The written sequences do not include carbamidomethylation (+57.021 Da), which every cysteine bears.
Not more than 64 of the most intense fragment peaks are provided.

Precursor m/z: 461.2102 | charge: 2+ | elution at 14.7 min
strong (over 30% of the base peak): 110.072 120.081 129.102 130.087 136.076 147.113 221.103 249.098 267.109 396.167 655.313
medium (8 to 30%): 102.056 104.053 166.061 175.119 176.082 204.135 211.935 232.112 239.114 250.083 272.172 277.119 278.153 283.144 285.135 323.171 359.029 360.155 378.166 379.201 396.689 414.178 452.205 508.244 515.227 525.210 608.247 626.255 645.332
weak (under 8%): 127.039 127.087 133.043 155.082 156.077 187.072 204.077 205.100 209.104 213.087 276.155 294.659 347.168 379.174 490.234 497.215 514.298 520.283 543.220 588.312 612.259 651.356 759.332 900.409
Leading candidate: EHFETMK (99%)
Modified residues: none; Formula: C40H60N10O13S; Cleavages seen: 6 of 6; Species: Homo sapiens; Neutral mass: 920.406 Da; Specificity: one end was not made by the enzyme; Order not shown by the fragments: none
Peak identities: 102.056 a1 | 104.053 imm. M | 110.072 imm. H | 120.081 imm. F | 129.102 y1-H2O | 130.087 y1-NH3 | 147.113 y1 | 239.114 a2 | 249.098 b2-H2O | 267.109 b2 | 277.119 int. FE | 278.153 y2 | 285.135 int. HF | 360.155 int. FET-H2O | 378.166 int. FET | 379.201 y3 | 396.167 b3-H2O | 396.689 y6 2+ | 414.178 b3 | 452.205 prec-H2O 2+ | 490.234 y4-H2O | 508.244 y4 | 515.227 a4 | 525.210 b4-H2O | 543.220 b4 | 626.255 b5-H2O | 655.313 y5

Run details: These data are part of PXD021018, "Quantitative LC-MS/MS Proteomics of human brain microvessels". The sample was prepared from Homo sapiens. Sample conditions: material: brain microvessels; extract: tryptic peptides (FASP). Proteins were subjected to digestion with trypsin. How were the spectra acquired? On Q Exactive HF, using HCD.